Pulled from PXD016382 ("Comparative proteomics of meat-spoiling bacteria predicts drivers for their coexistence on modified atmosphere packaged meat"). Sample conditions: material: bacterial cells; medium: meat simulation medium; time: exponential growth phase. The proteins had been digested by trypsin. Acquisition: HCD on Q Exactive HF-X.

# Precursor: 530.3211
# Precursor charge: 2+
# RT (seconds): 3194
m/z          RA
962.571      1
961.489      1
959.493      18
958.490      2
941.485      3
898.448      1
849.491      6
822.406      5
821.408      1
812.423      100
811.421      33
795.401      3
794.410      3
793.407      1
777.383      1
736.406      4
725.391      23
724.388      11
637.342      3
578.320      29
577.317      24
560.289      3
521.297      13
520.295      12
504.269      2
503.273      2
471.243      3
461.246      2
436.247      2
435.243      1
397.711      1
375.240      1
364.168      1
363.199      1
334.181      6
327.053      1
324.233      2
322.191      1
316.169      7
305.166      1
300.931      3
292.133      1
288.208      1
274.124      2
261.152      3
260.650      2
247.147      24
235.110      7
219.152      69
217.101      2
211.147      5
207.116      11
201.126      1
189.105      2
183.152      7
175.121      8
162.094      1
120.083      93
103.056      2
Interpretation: PIIVFDTVR
Confidence: medium, 80%
Close rivals: none in contention
Peak labels:
120.083	imm F
175.121	y1
183.152	a2
211.147	b2
324.233	b3
375.240	y3
637.342	y5
736.406	y6
849.491	y7
962.571	y8